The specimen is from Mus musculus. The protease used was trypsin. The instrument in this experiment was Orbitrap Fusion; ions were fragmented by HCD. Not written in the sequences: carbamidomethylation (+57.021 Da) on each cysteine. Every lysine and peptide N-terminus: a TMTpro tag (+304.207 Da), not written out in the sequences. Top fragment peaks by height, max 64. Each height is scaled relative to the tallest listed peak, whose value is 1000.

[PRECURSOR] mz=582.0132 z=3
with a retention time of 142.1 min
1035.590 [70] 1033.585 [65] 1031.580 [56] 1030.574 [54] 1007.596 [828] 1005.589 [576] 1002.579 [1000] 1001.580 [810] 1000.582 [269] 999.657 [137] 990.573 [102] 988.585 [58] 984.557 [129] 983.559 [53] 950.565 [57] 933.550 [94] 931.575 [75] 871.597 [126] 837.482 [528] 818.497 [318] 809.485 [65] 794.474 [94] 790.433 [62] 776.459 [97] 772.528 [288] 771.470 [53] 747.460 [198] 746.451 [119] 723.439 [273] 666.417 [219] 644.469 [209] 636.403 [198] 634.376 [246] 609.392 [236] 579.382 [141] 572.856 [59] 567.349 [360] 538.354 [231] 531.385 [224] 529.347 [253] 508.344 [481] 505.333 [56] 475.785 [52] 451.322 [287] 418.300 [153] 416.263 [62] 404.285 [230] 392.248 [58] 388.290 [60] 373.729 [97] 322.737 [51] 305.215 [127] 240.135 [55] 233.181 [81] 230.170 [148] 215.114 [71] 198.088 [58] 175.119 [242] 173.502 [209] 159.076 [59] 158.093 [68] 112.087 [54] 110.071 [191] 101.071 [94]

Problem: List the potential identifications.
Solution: VYVGNLGTGAGK
Posterior probability: 0.99
Close rivals: none

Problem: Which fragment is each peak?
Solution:
b7: 1007.60
b5: 837.48
y2: 508.34
b2: 567.35
y1: 451.32
b4: 723.44
b1: 404.29
b3: 666.42
y4: 636.40
y3: 579.38
tag ion: 305.22
y6-H2O: 776.46
y6: 794.47
a5: 809.49
b6: 950.57

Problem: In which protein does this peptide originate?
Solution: Serine/arginine-rich splicing factor 7 (Srsf7, Q8BL97), residues 42 to 53.

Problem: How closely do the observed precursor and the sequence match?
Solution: The mass error is +0.1 ppm, as the calculated m/z is 582.0131.

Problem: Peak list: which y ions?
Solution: y1, y2, y3, y4 and y6.

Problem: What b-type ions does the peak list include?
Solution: b1, b2, b3, b4, b5, b6 and b7.